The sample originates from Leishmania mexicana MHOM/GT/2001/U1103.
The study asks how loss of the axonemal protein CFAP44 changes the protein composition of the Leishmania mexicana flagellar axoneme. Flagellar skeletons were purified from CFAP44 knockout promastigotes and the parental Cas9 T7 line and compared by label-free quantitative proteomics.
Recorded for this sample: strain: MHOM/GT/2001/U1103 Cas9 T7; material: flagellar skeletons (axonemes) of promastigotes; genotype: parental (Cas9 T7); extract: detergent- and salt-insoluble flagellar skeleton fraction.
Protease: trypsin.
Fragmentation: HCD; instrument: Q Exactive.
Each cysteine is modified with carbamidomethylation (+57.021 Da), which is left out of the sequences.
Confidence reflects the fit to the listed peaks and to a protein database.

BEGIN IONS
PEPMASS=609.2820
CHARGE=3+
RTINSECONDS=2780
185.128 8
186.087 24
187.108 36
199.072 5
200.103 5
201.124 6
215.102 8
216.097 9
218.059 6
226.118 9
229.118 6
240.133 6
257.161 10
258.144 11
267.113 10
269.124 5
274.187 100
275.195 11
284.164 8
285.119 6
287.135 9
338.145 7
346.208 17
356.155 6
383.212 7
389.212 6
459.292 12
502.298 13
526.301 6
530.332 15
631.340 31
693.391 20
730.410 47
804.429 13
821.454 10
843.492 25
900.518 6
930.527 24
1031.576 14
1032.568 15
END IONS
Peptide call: DVGCEEESVQYALAQK (0.90)
PTMs: only the fixed ones
Molecular formula: C76H120N20O30S
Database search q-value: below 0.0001
Taxon: Leishmania mexicana
Precursor neutral mass: 1824.824 Da
Residues whose order the peaks leave open: D1-V2, G3-V9, A14-K16
Fragment ions: 187.108 (a(2)) | 215.102 (b(2)) | 257.161 (y(2)-H2O) | 258.144 (y(2)-NH3) | 346.208 (y(3)) | 459.292 (y(4)) | 530.332 (y(5)) | 693.391 (y(6)) | 804.429 (y(7)-NH3) | 821.454 (y(7))